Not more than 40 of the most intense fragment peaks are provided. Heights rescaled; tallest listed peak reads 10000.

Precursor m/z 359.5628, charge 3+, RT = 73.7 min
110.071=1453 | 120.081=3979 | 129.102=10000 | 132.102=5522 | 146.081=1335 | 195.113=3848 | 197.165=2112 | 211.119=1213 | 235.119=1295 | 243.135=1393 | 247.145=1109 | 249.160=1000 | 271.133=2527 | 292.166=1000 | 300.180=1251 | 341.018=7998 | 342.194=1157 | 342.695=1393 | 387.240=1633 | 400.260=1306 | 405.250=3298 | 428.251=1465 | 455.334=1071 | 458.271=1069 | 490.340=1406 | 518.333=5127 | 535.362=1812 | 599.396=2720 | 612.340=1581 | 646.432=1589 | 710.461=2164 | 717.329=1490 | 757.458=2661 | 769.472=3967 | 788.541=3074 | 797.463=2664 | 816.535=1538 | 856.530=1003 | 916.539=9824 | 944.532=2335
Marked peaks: 132.102 is y1+; 243.135 is y2-H2O+; 292.166 is b2+; 387.240 is b3-H2O+; 400.260 is b7-NH3++; 405.250 is b3+; 428.251 is int. KVAE; 490.340 is a4+; 518.333 is b4+; 646.432 is b5+; 788.541 is a7+; 816.535 is b7+
Possible sequences:
1. KYLLKVAEL (confidence 0.99)
Formula: C52H89N11O13; Theoretical neutral mass: 1075.6641 Da; Error: +2.3 ppm; Matched intensity: 27%

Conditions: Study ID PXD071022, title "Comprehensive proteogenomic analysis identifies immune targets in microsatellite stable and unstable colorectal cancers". The sample was obtained from Homo sapiens. Recorded for this sample: material: primary tumor tissue (large intestine); clinical group: colorectal adenocarcinoma; extract: HLA class I peptides (W6/32 immunoprecipitation). Enzyme field: none; sample not digested. Instrument | Orbitrap Ascend.